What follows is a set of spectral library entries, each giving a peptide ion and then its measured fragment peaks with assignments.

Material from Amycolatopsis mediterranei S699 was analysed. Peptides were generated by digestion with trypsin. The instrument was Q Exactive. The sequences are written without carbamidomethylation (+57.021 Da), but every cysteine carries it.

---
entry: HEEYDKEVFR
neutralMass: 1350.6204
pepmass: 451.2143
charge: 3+
ms2:
- {mass_to_charge: 102.055, ab: 9, label: "immonium E"}
- {mass_to_charge: 110.071, ab: 100, label: "immonium H"}
- {mass_to_charge: 112.087, ab: 4, label: "immonium R-17"}
- {mass_to_charge: 120.081, ab: 19, label: "immonium F"}
- {mass_to_charge: 129.102, ab: 85}
- {mass_to_charge: 136.076, ab: 28, label: "immonium Y"}
- {mass_to_charge: 143.118, ab: 49}
- {mass_to_charge: 147.113, ab: 5}
- {mass_to_charge: 157.133, ab: 10}
- {mass_to_charge: 158.092, ab: 7, label: "y1-17"}
- {mass_to_charge: 175.119, ab: 41, label: "y1"}
- {mass_to_charge: 183.113, ab: 11}
- {mass_to_charge: 185.128, ab: 5}
- {mass_to_charge: 190.097, ab: 5}
- {mass_to_charge: 195.113, ab: 4}
- {mass_to_charge: 197.128, ab: 4}
- {mass_to_charge: 200.139, ab: 6}
- {mass_to_charge: 201.123, ab: 12, label: "int(EV-28)"}
- {mass_to_charge: 208.125, ab: 6}
- {mass_to_charge: 214.155, ab: 16}
- {mass_to_charge: 226.118, ab: 24}
- {mass_to_charge: 229.117, ab: 10, label: "int(EV)"}
- {mass_to_charge: 231.097, ab: 5, label: "int(EE-28)"}
- {mass_to_charge: 239.113, ab: 14, label: "a2"}
- {mass_to_charge: 242.149, ab: 4}
- {mass_to_charge: 244.129, ab: 5, label: "int(DK)"}
- {mass_to_charge: 249.098, ab: 9, label: "b2-18"}
- {mass_to_charge: 258.145, ab: 4, label: "int(KE)"}
- {mass_to_charge: 259.092, ab: 6, label: "int(EE)"}
- {mass_to_charge: 267.108, ab: 42, label: "b2"}
- {mass_to_charge: 276.155, ab: 4}
- {mass_to_charge: 305.160, ab: 16, label: "y2-17"}
- {mass_to_charge: 322.187, ab: 31, label: "y2"}
- {mass_to_charge: 331.186, ab: 5, label: "y5-17^2+"}
- {mass_to_charge: 340.201, ab: 6}
- {mass_to_charge: 349.227, ab: 5}
- {mass_to_charge: 378.140, ab: 22, label: "b3-18"}
- {mass_to_charge: 396.150, ab: 22, label: "b3"}
- {mass_to_charge: 421.255, ab: 53, label: "y3"}
- {mass_to_charge: 445.545, ab: 7}
- {mass_to_charge: 446.238, ab: 7}
- {mass_to_charge: 457.185, ab: 7, label: "b7-18^2+"}
- {mass_to_charge: 466.192, ab: 5, label: "b7^2+"}
- {mass_to_charge: 479.246, ab: 5}
- {mass_to_charge: 531.219, ab: 6, label: "a4"}
- {mass_to_charge: 532.294, ab: 9}
- {mass_to_charge: 533.288, ab: 8}
- {mass_to_charge: 534.762, ab: 7}
- {mass_to_charge: 550.298, ab: 70, label: "y4"}
- {mass_to_charge: 557.299, ab: 5}
- {mass_to_charge: 559.214, ab: 11, label: "b4"}
- {mass_to_charge: 575.277, ab: 11}
- {mass_to_charge: 589.306, ab: 6}
- {mass_to_charge: 599.284, ab: 9}
- {mass_to_charge: 608.287, ab: 4}
- {mass_to_charge: 660.356, ab: 18}
- {mass_to_charge: 674.238, ab: 27, label: "b5"}
- {mass_to_charge: 674.352, ab: 10}
- {mass_to_charge: 678.396, ab: 10, label: "y5"}
- {mass_to_charge: 718.338, ab: 7}
- {mass_to_charge: 731.392, ab: 14}
- {mass_to_charge: 789.379, ab: 10}
- {mass_to_charge: 794.423, ab: 6}
- {mass_to_charge: 957.479, ab: 4}
Probability correct: 0.99

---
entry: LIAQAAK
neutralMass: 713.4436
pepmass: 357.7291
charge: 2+
ms2:
- {mass_to_charge: 69.071, ab: 3}
- {mass_to_charge: 70.066, ab: 21}
- {mass_to_charge: 72.081, ab: 4}
- {mass_to_charge: 74.061, ab: 4}
- {mass_to_charge: 84.045, ab: 2, label: "immonium Q-17"}
- {mass_to_charge: 84.081, ab: 3, label: "immonium K-17"}
- {mass_to_charge: 86.097, ab: 100, label: "immonium L/I"}
- {mass_to_charge: 87.056, ab: 1}
- {mass_to_charge: 101.071, ab: 1, label: "immonium Q"}
- {mass_to_charge: 102.055, ab: 1}
- {mass_to_charge: 110.071, ab: 1}
- {mass_to_charge: 112.087, ab: 1}
- {mass_to_charge: 115.087, ab: 5, label: "int(AA-28)"}
- {mass_to_charge: 120.081, ab: 2}
- {mass_to_charge: 129.102, ab: 5, label: "y1-18"}
- {mass_to_charge: 130.086, ab: 1, label: "y1-17"}
- {mass_to_charge: 136.075, ab: 1}
- {mass_to_charge: 143.081, ab: 3, label: "int(AA)"}
- {mass_to_charge: 145.097, ab: 2}
- {mass_to_charge: 147.113, ab: 3, label: "y1"}
- {mass_to_charge: 157.133, ab: 6, label: "int(IA-28)"}
- {mass_to_charge: 158.093, ab: 2}
- {mass_to_charge: 173.092, ab: 1}
- {mass_to_charge: 175.119, ab: 13}
- {mass_to_charge: 181.097, ab: 1}
- {mass_to_charge: 183.149, ab: 11}
- {mass_to_charge: 185.128, ab: 2, label: "int(IA)"}
- {mass_to_charge: 187.144, ab: 1}
- {mass_to_charge: 197.129, ab: 2}
- {mass_to_charge: 199.108, ab: 1}
- {mass_to_charge: 199.180, ab: 24, label: "a2"}
- {mass_to_charge: 201.087, ab: 1}
- {mass_to_charge: 201.123, ab: 3, label: "y2-17"}
- {mass_to_charge: 207.902, ab: 2}
- {mass_to_charge: 211.143, ab: 3}
- {mass_to_charge: 215.139, ab: 2}
- {mass_to_charge: 222.656, ab: 2}
- {mass_to_charge: 227.175, ab: 5, label: "b2"}
- {mass_to_charge: 243.134, ab: 1}
- {mass_to_charge: 260.197, ab: 2}
- {mass_to_charge: 268.166, ab: 1}
- {mass_to_charge: 271.175, ab: 3, label: "y3-18"}
- {mass_to_charge: 272.171, ab: 1}
- {mass_to_charge: 288.203, ab: 2}
- {mass_to_charge: 294.179, ab: 1}
- {mass_to_charge: 314.173, ab: 2}
- {mass_to_charge: 371.232, ab: 1}
- {mass_to_charge: 386.247, ab: 1}
- {mass_to_charge: 417.244, ab: 1, label: "y4"}
- {mass_to_charge: 440.287, ab: 1}
- {mass_to_charge: 458.296, ab: 6}
- {mass_to_charge: 470.272, ab: 3}
- {mass_to_charge: 472.285, ab: 1}
- {mass_to_charge: 486.287, ab: 2}
- {mass_to_charge: 488.281, ab: 39, label: "y5"}
- {mass_to_charge: 503.329, ab: 11}
- {mass_to_charge: 530.331, ab: 2}
- {mass_to_charge: 531.322, ab: 3}
- {mass_to_charge: 571.381, ab: 2}
- {mass_to_charge: 601.366, ab: 20, label: "y6"}
- {mass_to_charge: 616.414, ab: 3}
Probability correct: 0.90